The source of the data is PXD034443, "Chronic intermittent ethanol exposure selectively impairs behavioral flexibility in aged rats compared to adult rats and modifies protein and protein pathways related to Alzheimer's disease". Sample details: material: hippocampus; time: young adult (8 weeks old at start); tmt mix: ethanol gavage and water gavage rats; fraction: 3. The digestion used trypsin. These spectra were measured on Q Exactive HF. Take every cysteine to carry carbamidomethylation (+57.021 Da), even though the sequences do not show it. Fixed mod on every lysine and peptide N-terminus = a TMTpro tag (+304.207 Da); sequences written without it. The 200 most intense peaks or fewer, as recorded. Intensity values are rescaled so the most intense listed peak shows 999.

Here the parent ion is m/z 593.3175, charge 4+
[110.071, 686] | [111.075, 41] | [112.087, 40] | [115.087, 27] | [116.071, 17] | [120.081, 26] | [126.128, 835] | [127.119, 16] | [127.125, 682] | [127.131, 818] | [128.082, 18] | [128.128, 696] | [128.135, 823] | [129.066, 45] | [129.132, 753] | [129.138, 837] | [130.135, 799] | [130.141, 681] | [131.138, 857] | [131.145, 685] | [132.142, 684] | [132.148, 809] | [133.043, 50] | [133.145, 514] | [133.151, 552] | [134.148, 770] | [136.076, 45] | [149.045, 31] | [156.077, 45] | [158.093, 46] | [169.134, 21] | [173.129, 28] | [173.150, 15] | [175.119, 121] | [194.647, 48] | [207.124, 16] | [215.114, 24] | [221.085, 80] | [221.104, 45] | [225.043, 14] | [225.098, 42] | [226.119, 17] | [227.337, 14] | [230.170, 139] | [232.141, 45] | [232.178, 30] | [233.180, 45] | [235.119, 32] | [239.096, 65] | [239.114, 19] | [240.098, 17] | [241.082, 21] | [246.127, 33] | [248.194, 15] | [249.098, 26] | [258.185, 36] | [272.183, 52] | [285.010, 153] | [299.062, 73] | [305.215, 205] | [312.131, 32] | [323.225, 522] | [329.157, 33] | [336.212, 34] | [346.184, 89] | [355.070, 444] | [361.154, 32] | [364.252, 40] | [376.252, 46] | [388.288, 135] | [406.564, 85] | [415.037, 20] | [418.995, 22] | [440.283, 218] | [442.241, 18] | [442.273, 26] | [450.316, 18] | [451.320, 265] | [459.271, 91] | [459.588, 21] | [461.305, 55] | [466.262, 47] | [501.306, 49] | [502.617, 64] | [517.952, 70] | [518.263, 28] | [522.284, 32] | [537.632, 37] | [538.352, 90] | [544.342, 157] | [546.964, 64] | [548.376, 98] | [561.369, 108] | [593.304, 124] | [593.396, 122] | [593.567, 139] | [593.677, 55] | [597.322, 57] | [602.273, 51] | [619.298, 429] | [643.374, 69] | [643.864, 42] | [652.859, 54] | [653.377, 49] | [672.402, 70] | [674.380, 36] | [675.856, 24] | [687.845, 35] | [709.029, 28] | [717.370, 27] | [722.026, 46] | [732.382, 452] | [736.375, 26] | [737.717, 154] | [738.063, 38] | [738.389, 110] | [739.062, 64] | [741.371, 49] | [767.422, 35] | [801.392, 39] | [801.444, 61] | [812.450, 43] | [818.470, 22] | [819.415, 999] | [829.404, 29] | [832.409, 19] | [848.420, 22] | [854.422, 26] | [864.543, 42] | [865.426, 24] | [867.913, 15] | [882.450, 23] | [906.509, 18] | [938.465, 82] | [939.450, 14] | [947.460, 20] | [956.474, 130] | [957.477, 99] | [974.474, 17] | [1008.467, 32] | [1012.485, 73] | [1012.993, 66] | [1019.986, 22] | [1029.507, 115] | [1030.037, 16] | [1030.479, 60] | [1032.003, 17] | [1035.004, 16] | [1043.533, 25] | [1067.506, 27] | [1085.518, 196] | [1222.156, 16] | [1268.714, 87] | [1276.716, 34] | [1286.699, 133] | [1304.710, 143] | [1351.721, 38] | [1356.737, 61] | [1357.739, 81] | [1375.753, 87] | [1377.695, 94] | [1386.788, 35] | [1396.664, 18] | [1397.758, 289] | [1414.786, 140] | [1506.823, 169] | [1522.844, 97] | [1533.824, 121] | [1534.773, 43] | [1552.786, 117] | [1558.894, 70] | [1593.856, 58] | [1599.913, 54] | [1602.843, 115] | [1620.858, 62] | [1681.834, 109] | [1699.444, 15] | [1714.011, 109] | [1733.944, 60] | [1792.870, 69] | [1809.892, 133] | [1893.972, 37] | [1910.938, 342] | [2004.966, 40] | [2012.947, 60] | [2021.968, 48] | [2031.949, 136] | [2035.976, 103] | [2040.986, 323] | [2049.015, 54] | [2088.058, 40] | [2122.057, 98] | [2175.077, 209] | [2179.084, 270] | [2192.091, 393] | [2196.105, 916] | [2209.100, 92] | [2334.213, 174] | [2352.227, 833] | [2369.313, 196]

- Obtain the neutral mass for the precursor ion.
  Multiplying (m/z − 1.00728) by 4 gives a neutral mass of 2369.241 Da.

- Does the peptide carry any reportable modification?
  No, none to report.

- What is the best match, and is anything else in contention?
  {"QKQEYEHSICINGR": "99%"}

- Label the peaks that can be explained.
  110.07 imm. H, 111.08 imm. H M+1, 112.09 imm. R-NH3, 126.13 reporter, 127.12 reporter, 127.13 reporter, 127.13 reporter, 128.13 reporter, 128.14 reporter, 129.13 reporter, 129.14 reporter, 130.14 reporter, 130.14 reporter, 131.14 reporter, 131.15 reporter, 132.14 reporter, 132.15 reporter, 133.04 imm. C(cam), 133.15 reporter, 133.15 reporter, 134.15 reporter, 136.08 imm. Y, 158.09 y1-NH3, 175.12 y1, 215.11 y2-NH3, 232.14 y2, 305.22 cleaved tag, 329.16 y3-NH3, 346.18 y3, 361.15 int SIC, 442.24 y4-NH3, 459.27 y4, 517.95 b7 3+, 546.96 b8 3+, 602.27 y5-NH3, 619.30 y5, 643.37 b5 2+, 732.38 y6, 767.42 b7-H2O 2+, 819.42 y7, 938.47 y8-H2O, 939.45 y8-NH3, 956.47 y8, 957.48 y8 M+1, 1067.51 y9-H2O, 1085.52 y9, 1268.71 b5-NH3, 1386.79 a6, 1397.76 b6-NH3, 1414.79 b6, 1533.82 b7-H2O, 1620.86 b8-H2O, 1733.94 b9-H2O, 1893.97 b10-H2O

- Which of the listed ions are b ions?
  b5, b6, b7 and b8.

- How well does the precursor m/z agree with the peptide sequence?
  The theoretical m/z is 593.3175, which gives an error of +0.1 ppm.

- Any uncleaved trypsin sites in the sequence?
  Count: 1. Location: after K2.